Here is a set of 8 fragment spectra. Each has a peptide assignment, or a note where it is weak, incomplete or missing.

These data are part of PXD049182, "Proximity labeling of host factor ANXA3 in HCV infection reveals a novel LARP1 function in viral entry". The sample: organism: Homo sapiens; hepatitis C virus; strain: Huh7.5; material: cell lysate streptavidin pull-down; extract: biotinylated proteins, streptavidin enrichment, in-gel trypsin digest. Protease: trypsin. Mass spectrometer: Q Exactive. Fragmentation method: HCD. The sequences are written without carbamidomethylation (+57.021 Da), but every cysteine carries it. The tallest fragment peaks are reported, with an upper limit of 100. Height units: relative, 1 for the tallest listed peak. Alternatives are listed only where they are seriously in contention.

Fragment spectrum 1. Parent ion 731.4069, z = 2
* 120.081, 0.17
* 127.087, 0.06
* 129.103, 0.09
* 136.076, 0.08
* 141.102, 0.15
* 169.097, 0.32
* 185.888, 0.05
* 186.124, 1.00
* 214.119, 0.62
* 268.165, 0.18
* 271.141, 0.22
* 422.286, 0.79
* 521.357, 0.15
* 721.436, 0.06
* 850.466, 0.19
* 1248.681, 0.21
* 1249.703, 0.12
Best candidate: NVGLDIEAEVPAVK[+8.0142]
P(correct): 90%
Matched intensity: 87% | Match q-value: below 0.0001 | Precursor neutral mass: 1460.799 Da | Residues the ladder does not order: N1-V2, L4-I6, A8-E9, P11-K14
Peak annotations: 141.102 int. PA-CO | 169.097 int. PA | 186.124 a2 | 214.119 b2 | 268.165 int. VPA | 271.141 b3 | 422.286 y4 | 521.357 y5 | 721.436 y7 | 850.466 y8 | 1248.681 y12

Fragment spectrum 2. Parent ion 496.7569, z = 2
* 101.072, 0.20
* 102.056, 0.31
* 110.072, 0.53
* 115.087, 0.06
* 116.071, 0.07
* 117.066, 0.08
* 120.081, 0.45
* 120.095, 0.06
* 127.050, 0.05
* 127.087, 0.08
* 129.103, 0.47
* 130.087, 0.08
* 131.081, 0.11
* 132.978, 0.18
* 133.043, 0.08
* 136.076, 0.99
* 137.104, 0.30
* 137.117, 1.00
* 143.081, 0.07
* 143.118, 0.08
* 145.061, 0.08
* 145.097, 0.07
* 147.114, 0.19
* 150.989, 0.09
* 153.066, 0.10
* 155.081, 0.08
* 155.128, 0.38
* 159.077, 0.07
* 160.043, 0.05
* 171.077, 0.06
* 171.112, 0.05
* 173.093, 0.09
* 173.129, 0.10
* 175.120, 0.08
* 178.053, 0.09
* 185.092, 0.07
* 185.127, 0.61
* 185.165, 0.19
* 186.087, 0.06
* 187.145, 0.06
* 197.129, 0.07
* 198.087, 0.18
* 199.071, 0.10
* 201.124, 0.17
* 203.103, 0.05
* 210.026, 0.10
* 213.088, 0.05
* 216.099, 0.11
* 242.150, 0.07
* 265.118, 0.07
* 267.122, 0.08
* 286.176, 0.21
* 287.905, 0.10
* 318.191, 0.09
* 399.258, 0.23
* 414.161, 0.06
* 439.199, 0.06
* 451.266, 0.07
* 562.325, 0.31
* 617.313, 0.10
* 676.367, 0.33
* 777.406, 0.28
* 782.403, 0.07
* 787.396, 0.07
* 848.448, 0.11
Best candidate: GSATNYITR[+10.0083]
P(correct): 99%
Matched intensity: 30% | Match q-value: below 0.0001 | Precursor neutral mass: 991.499 Da | Residues the ladder does not order: G1-S2
Peak annotations: 117.066 a2 | 127.050 b2-H2O | 136.076 Imm-Y | 145.061 b2 | 185.127 y1 | 198.087 b3-H2O | 216.099 b3 | 286.176 y2 | 399.258 y3 | 414.161 b5-NH3 | 562.325 y4 | 676.367 y5 | 848.448 y7

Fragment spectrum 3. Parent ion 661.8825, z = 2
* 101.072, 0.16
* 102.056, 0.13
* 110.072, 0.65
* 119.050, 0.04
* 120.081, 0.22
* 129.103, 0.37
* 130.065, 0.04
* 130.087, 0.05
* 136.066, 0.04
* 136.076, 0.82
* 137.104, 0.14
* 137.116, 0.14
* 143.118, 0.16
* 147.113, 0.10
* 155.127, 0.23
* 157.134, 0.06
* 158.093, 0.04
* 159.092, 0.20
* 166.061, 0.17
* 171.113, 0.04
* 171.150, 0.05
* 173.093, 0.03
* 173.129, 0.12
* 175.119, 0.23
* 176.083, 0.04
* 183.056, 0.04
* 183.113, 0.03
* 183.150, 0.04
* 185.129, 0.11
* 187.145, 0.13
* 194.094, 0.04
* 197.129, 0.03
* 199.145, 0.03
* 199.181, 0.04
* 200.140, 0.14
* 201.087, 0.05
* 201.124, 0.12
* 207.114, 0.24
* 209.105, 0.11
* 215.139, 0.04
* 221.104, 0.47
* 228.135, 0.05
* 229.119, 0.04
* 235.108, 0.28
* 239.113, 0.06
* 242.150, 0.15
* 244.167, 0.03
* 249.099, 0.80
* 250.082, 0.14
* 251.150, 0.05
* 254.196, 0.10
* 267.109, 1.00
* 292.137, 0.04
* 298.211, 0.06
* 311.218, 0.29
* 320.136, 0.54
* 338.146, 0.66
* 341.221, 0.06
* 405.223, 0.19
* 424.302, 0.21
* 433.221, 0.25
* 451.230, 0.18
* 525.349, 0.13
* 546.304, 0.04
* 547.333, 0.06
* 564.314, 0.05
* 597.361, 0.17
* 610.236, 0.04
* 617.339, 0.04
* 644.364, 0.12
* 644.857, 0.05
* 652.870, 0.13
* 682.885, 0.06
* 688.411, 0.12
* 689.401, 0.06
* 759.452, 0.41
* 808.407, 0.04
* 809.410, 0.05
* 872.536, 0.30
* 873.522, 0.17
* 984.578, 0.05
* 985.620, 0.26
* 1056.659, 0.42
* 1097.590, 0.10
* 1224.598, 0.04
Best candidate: EHALLAYTLGVK[+8.0142]
P(correct): 99%
Matched intensity: 66% | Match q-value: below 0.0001 | Precursor neutral mass: 1321.750 Da | Residues the ladder does not order: none
Peak annotations: 102.056 a1 | 110.072 Imm-H | 136.076 Imm-Y | 137.116 y1-H2O | 143.118 int. LG-CO | 155.127 y1 | 157.134 int. AL-CO | 171.113 int. LG | 185.129 int. AL | 187.145 int. TL-CO | 197.129 int. TL-H2O | 207.114 int. AY-CO | 209.105 int. HA | 215.139 int. TL | 235.108 int. AY | 239.113 a2 | 249.099 b2-H2O | 254.196 y2 | 267.109 b2 | 298.211 int. ALL | 311.218 y3 | 320.136 b3-H2O | 338.146 b3 | 424.302 y4 | 433.221 b4-H2O | 451.230 b4 | 525.349 y5 | 546.304 b5-H2O | 564.314 b5 | 597.361 y11²⁺ | 617.339 b6-H2O | 688.411 y6 | 759.452 y7 | 872.536 y8 | 985.620 y9 | 1056.659 y10

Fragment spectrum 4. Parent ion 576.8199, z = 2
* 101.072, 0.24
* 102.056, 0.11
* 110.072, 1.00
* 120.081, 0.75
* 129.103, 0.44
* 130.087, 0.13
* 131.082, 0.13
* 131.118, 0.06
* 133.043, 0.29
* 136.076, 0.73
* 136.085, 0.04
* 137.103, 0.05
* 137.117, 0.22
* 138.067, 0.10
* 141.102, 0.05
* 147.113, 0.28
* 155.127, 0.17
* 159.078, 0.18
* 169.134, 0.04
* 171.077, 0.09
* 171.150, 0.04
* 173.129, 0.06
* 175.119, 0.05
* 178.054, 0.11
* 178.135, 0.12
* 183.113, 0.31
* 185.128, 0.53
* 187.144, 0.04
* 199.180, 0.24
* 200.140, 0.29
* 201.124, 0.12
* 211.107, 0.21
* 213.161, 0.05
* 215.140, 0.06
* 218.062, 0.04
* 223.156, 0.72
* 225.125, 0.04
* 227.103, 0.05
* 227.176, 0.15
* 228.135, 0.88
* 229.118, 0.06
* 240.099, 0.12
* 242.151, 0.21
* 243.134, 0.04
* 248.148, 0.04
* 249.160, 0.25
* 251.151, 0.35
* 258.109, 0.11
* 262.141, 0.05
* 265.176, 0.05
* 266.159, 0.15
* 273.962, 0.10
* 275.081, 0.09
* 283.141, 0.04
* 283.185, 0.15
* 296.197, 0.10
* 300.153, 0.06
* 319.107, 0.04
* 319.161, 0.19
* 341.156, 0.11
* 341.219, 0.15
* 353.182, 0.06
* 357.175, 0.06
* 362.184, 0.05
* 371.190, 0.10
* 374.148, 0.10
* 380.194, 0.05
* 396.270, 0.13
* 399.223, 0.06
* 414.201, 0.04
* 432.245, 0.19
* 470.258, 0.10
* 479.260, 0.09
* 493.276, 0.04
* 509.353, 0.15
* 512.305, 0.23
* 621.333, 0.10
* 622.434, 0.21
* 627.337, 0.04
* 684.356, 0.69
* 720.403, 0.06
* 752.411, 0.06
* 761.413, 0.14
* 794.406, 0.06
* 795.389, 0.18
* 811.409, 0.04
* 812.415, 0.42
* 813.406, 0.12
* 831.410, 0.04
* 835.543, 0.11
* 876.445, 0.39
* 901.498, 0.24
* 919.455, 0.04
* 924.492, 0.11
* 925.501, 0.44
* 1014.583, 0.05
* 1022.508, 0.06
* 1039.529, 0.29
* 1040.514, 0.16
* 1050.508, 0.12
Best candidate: INLQGDIVDR[+10.0083]
P(correct): 99%
Matched intensity: 27% | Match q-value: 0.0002 | Precursor neutral mass: 1151.625 Da | Residues the ladder does not order: I1-N2
Peak annotations: 101.072 Imm-Q | 185.128 y1 | 200.140 a2 | 211.107 b2-NH3 | 228.135 b2 | 300.153 y2 | 341.219 b3 | 399.223 y3 | 414.201 int. LQGD | 512.305 y4 | 627.337 y5 | 684.356 y6 | 794.406 y7-H2O | 795.389 y7-NH3 | 812.415 y7 | 925.501 y8 | 1022.508 y9-NH3

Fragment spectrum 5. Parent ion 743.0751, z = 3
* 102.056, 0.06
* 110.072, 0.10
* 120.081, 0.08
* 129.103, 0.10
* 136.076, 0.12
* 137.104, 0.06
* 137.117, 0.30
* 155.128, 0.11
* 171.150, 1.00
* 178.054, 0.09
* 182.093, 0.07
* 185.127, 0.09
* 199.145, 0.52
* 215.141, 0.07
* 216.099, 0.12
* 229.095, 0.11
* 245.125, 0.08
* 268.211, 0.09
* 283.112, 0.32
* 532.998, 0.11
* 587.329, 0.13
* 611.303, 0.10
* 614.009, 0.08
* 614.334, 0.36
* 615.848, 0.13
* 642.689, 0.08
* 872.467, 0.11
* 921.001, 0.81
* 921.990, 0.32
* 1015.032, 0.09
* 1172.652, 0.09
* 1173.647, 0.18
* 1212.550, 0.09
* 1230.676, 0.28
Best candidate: VVSTPPSVTEPPEK[+8.0142]ELSTVSK[+8.0142]
P(correct): 90%
Matched intensity: 55% | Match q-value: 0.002 | Precursor neutral mass: 2226.203 Da | Residues the ladder does not order: S3-T4, P6-E10, P11-S20
Peak annotations: 102.056 Imm-E | 137.117 y1-H2O | 155.128 y1 | 171.150 a2 | 199.145 b2 | 611.303 int. PPSVTE | 615.848 y11²⁺ | 872.467 y16²⁺ | 921.001 y17²⁺ | 1015.032 y19²⁺ | 1230.676 y11

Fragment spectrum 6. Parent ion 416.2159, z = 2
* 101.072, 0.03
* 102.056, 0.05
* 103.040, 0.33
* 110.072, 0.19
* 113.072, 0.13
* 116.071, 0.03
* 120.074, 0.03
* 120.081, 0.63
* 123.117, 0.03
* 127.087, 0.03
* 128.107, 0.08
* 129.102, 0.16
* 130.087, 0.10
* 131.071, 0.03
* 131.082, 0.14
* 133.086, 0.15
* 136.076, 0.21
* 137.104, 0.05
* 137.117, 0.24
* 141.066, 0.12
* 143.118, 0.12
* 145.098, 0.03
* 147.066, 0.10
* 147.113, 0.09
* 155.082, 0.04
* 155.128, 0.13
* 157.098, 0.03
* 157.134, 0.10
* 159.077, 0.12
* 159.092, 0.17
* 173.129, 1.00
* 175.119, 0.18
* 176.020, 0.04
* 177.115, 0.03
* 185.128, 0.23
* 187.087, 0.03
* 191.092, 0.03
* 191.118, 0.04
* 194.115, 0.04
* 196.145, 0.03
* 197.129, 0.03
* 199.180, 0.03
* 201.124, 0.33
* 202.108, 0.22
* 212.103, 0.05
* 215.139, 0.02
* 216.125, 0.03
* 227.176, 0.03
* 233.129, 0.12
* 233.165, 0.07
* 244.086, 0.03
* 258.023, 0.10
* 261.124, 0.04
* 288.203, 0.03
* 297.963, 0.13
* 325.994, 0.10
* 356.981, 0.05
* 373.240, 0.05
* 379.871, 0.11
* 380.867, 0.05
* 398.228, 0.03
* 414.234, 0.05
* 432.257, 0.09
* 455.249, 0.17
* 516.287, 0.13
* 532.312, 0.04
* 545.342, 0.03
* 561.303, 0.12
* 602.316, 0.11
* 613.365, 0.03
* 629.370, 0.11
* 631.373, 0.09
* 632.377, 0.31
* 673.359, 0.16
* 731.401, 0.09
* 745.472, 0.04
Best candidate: GTAFGGWK[+8.0142]
P(correct): 80%
Other possibilities: something else (20%)
Precursor neutral mass: 830.417 Da
Peak annotations: 120.081 Imm-F | 131.082 a2 | 137.117 y1-H2O | 141.066 b2-H2O | 155.128 y1 | 159.077 b2 | 159.092 Imm-W | 212.103 b3-H2O | 398.228 y3 | 455.249 y4 | 602.316 y5 | 673.359 y6

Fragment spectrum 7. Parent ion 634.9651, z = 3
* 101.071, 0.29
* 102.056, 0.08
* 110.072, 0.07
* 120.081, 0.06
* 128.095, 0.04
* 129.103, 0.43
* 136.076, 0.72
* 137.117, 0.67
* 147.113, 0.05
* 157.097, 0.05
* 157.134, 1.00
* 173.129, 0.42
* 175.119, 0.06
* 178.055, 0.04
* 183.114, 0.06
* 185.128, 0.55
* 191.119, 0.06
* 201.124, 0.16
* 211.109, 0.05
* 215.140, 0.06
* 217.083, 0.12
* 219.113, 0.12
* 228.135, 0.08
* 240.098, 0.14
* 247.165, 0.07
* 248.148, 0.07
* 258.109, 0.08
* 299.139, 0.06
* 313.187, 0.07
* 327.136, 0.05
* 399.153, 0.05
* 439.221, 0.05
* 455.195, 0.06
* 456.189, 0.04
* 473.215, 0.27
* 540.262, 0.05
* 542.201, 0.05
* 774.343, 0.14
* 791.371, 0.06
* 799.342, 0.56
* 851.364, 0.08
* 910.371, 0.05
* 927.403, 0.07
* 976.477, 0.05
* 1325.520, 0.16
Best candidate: ALEQK[+8.0142]PDDAQYYCQR[+10.0083]
P(correct): 55%
Other possibilities: something else (45%)
Precursor neutral mass: 1901.873 Da
Peak annotations: 101.071 Imm-Q | 102.056 Imm-E | 136.076 Imm-Y | 157.097 y2²⁺ | 157.134 a2 | 185.128 b2 | 240.098 int. EQ-H2O | 258.109 int. EQ | 299.139 int. YY-CO | 313.187 y2 | 327.136 int. YY | 399.153 int. PDDA | 455.195 int. QYY | 456.189 y3-NH3 | 473.215 y3 | 799.342 y5 | 851.364 b14-NH3²⁺ | 910.371 y6-NH3 | 927.403 y6 | 976.477 b9 | 1325.520 y10

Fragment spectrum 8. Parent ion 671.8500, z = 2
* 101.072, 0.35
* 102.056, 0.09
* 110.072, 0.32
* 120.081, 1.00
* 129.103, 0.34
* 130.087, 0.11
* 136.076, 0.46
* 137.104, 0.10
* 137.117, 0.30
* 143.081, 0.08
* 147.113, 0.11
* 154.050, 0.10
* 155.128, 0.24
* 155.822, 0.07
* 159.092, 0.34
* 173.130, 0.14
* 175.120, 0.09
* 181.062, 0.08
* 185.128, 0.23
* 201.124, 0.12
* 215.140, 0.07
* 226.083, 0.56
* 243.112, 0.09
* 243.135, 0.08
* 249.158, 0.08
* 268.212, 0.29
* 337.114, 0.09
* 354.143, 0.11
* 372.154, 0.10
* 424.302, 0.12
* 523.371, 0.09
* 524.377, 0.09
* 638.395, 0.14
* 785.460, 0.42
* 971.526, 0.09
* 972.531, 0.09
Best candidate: ENQWFDVGVIK[+8.0142]
P(correct): 99%
Matched intensity: 59% | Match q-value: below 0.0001 | Precursor neutral mass: 1341.685 Da | Residues the ladder does not order: E1-Q3, G8-V9
Peak annotations: 101.072 Imm-Q | 102.056 a1 | 120.081 Imm-F | 137.117 y1-H2O | 155.128 y1 | 159.092 Imm-W | 226.083 b2-H2O | 243.112 int. NQ | 268.212 y2 | 354.143 b3-H2O | 372.154 b3 | 424.302 y4 | 523.371 y5 | 638.395 y6 | 785.460 y7